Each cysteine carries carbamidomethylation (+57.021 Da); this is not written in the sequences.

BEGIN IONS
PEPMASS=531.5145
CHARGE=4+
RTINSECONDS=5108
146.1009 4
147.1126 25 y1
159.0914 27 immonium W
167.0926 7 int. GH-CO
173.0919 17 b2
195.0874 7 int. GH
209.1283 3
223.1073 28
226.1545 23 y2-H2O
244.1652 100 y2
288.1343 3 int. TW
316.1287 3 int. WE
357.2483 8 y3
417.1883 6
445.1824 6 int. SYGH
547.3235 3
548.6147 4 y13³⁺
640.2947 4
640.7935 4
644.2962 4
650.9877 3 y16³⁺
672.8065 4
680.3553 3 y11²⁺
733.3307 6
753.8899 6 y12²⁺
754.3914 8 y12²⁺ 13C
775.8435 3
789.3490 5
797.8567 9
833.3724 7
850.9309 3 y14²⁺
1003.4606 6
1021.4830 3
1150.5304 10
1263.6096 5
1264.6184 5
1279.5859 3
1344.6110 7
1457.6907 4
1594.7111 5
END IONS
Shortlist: {"TASYGHFGRPEFTWEIPK": "fairly high"}
Modifications: none
Formula: C100H139N25O27
Monoisotopic mass: 2122.0272 Da
Explained intensity: 64%
Backbone bonds with an ion: 8 of 17
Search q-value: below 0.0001
Protein match: S-adenosylmethionine synthase (mat1a, A0A8C4D966)
Protein's organism: Dicentrarchus labrax

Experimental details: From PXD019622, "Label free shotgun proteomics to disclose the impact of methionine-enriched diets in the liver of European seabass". Origin (species): Dicentrarchus labrax. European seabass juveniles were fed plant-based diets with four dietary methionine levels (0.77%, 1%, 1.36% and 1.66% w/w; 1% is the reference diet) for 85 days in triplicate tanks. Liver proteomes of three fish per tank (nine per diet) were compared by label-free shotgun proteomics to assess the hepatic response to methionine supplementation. The sample: material: liver; time: 85 days of feeding. Protein digestion was performed with trypsin. The data come from Q Exactive.